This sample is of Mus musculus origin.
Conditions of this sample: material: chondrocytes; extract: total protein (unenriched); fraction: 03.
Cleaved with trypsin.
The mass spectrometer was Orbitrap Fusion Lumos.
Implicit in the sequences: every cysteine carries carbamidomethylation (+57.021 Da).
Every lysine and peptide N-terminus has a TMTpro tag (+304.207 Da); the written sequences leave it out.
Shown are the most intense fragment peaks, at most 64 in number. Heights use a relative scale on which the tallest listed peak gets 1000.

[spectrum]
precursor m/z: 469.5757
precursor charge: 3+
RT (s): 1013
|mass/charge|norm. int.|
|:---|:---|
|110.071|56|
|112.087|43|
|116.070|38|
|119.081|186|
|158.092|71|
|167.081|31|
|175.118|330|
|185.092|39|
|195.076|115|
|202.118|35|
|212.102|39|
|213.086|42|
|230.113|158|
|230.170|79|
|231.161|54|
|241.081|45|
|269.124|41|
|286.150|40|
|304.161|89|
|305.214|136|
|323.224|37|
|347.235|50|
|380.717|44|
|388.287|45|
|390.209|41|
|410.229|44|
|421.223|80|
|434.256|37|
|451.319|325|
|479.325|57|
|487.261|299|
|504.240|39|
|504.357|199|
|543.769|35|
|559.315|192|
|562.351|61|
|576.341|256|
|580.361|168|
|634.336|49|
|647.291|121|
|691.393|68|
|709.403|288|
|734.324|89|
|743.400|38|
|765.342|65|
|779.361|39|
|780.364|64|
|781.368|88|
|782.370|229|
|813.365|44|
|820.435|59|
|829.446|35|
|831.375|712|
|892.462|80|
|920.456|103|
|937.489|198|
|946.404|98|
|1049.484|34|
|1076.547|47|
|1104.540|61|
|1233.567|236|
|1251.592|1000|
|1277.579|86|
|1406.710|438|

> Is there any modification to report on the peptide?
No, there is none to report.

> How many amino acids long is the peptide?
The peptide has 9 residues.

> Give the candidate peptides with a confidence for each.
RDPSCPSQR [near certain]

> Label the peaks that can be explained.
831.375 is y7, 1406.710 is precursor, 175.118 is y1, 487.261 is y4, 576.341 is b2, 559.315 is b2-NH3, 305.214 is tag ion, 647.291 is y5, 920.456 is b5, 946.404 is y8, 734.324 is y6, 892.462 is a5, 158.092 is y1-NH3, 1104.540 is b7, 231.161 is b1²⁺, 1076.547 is a7, 380.717 is b4²⁺, 813.365 is y7-H2O, 112.087 is imm(R-NH3), 390.209 is y3, 286.150 is y2-NH3, 743.400 is b4-NH3, 543.769 is b7-H2O²⁺

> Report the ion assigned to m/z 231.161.
The ion b1²⁺ gives the peak at m/z 231.161; it corresponds to the first residue (R), charge 2+.

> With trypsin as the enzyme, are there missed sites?
Cleavage was missed after R1, for a total of 1.

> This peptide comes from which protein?
CST complex subunit CTC1 (Ctc1, Q5SUQ9), residues 1053 to 1061.